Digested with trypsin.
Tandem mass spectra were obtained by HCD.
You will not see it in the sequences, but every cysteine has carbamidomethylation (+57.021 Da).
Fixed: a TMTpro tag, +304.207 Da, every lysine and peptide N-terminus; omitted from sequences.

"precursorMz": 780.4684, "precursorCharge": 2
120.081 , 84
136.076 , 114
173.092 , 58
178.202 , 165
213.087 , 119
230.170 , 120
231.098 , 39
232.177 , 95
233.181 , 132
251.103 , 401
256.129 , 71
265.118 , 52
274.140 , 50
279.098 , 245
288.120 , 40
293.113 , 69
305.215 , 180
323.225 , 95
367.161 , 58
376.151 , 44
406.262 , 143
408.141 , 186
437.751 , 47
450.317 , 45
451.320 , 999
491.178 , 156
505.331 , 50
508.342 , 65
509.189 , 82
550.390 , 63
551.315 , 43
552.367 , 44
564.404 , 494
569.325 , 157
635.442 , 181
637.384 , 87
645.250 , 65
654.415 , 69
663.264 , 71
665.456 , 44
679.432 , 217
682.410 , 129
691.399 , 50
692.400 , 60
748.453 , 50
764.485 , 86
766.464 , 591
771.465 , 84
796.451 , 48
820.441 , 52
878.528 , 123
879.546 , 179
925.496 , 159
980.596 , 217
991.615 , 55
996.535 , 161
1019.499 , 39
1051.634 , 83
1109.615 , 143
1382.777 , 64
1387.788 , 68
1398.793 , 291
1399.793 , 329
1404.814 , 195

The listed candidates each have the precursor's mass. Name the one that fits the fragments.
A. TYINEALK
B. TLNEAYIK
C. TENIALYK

Candidate A.

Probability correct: 0.99
What each peak is:
y1: 451.320
y2: 564.404
y3: 635.442
y4: 764.485
y5: 878.528
y6: 991.615
b1: 406.262
b2: 569.325
b3: 682.410
b4: 796.451
b5: 925.496
b6: 996.535
b7: 1109.615
b2-18: 551.315
a3: 654.415
p-18^2: 771.465
imm(Y): 136.076
cleaved tag: 305.215